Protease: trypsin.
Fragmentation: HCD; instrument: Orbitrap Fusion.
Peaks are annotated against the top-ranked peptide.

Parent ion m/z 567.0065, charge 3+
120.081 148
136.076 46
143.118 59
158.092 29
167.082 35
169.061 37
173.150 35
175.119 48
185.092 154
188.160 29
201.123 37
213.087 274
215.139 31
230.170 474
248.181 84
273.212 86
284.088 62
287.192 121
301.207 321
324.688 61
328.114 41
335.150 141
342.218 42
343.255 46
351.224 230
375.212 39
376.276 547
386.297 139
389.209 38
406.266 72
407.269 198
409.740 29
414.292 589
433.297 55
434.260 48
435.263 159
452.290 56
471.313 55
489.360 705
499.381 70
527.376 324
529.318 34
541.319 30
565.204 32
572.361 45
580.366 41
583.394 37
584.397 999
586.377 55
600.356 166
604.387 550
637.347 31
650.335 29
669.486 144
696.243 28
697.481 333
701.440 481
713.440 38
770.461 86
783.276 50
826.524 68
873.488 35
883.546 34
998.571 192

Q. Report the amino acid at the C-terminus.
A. Lysine, i.e. K.

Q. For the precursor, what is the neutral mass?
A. M = (m/z − 1.00728) × 3 = 1697.998 Da.

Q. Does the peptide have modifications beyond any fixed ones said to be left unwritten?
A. Yes. Mods: a TMT 6/10/11-plex tag on the N-terminus and a TMT 6/10/11-plex tag on K12.

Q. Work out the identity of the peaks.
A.
ion	m/z
y1	376.276
y2	489.360
y3	604.387
y4	701.440
y4++	351.224
y6	873.488
b1	301.207
b2	414.292
b3	527.376
b4	584.397
b5	697.481
b6	826.524
b7	883.546
b8	998.571
y3-H2O	586.377
y4-H2O++	342.218
a1	273.212
a2	386.297
a3	499.381
a5	669.486
int. DP-CO	185.092
int. DP	213.087
int. DPD	328.114
whole tag	230.170

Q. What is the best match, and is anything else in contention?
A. (+229.16)-ALIGLEGDPDLK(+229.16) (99%)